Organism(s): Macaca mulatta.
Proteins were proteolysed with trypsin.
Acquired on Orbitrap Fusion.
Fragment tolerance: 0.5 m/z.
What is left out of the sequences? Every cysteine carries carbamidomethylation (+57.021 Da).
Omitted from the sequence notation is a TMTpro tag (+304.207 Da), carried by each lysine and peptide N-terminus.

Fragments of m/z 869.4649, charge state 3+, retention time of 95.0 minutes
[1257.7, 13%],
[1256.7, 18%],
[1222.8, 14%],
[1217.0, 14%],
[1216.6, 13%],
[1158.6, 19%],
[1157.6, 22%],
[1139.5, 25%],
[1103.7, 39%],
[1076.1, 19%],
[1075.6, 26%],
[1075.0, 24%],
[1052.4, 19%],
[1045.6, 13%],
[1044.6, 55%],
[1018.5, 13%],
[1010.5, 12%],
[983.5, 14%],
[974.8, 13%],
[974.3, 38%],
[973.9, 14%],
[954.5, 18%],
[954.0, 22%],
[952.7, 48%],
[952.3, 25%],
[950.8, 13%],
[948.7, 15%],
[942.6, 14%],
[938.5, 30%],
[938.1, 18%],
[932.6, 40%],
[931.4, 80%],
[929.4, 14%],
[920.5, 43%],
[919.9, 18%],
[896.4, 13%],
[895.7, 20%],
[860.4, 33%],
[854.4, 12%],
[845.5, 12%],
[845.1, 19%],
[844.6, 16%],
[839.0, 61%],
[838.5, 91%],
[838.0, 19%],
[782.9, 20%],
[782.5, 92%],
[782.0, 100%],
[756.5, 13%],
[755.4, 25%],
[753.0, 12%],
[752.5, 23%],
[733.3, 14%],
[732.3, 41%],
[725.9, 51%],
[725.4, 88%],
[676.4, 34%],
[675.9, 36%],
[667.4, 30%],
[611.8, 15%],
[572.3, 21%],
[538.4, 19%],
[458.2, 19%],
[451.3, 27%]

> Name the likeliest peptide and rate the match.
RDYEAIGIQVLLAQCNPSVR
Confidence: 0.90
Other candidates: n/a

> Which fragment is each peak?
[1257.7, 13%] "y11+ isotope",
[1256.7, 18%] "y11+",
[1222.8, 14%] "b8+",
[1217.0, 14%] "unassigned",
[1216.6, 13%] "b19++",
[1158.6, 19%] "y10+ isotope",
[1157.6, 22%] "y10+",
[1139.5, 25%] "unassigned",
[1103.7, 39%] "unassigned",
[1076.1, 19%] "unassigned",
[1075.6, 26%] "b16++",
[1075.0, 24%] "unassigned",
[1052.4, 19%] "b6+",
[1045.6, 13%] "y9+ isotope",
[1044.6, 55%] "y9+",
[1018.5, 13%] "b15++",
[1010.5, 12%] "unassigned",
[983.5, 14%] "unassigned",
[974.8, 13%] "unassigned",
[974.3, 38%] "unassigned",
[973.9, 14%] "unassigned",
[954.5, 18%] "unassigned",
[954.0, 22%] "unassigned",
[952.7, 48%] "unassigned",
[952.3, 25%] "unassigned",
[950.8, 13%] "unassigned",
[948.7, 15%] "unassigned",
[942.6, 14%] "unassigned",
[938.5, 30%] "b14++",
[938.1, 18%] "unassigned",
[932.6, 40%] "y8+ isotope",
[931.4, 80%] "y8+",
[929.4, 14%] "unassigned",
[920.5, 43%] "unassigned",
[919.9, 18%] "unassigned",
[896.4, 13%] "unassigned",
[895.7, 20%] "unassigned",
[860.4, 33%] "y7+",
[854.4, 12%] "unassigned",
[845.5, 12%] "unassigned",
[845.1, 19%] "unassigned",
[844.6, 16%] "unassigned",
[839.0, 61%] "unassigned",
[838.5, 91%] "b12++",
[838.0, 19%] "unassigned",
[782.9, 20%] "unassigned",
[782.5, 92%] "unassigned",
[782.0, 100%] "b11++",
[756.5, 13%] "unassigned",
[755.4, 25%] "unassigned",
[753.0, 12%] "unassigned",
[752.5, 23%] "unassigned",
[733.3, 14%] "y6+ isotope",
[732.3, 41%] "y6+",
[725.9, 51%] "unassigned",
[725.4, 88%] "b10++",
[676.4, 34%] "unassigned",
[675.9, 36%] "b9++",
[667.4, 30%] "unassigned",
[611.8, 15%] "b8++",
[572.3, 21%] "y5+",
[538.4, 19%] "unassigned",
[458.2, 19%] "y4+",
[451.3, 27%] "unassigned"

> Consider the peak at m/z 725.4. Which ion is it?
At m/z 725.4: b10++, corresponding to the first 10 residues (RDYEAIGIQV), charge 2+.